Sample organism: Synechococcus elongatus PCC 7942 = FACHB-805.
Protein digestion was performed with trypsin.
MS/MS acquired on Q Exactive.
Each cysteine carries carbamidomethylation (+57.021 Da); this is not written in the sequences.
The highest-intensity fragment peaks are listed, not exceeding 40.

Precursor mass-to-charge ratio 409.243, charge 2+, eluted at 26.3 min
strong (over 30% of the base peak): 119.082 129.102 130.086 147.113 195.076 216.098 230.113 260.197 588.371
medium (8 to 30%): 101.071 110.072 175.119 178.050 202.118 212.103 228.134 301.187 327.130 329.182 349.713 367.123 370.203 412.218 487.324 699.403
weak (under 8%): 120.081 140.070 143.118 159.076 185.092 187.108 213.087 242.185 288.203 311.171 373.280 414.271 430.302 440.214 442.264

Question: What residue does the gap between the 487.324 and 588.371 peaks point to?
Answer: They sit 101.047 apart, and that matches threonine (T) (residue mass 101.048).

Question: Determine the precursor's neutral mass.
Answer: The calculation (m/z − 1.00728) × 2 returns 816.471 Da.

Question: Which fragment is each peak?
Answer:
147.113  y1 +K
260.197  y2 +L
373.280  y3 +L
430.302  y4 +G
487.324  y5 +G
588.371  y6 +T
230.113  b2 +TQ
129.102  y1-H2O
130.086  y1-NH3
242.185  y2-H2O
699.403  y7-NH3
349.713  y7-H2O 2+
212.103  b2-H2O
213.087  b2-NH3
202.118  a2
216.098  internal TGG
228.134  internal GGL
329.182  internal TGGL
101.071  immonium Q

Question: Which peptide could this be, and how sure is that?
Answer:
1. TQTGGLLK [99%]

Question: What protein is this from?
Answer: DNA-directed RNA polymerase subunit beta' (rpoC2, Q31N15), residues 598 to 605; it is shared, with other genes numbering 1.

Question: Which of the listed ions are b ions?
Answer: b2.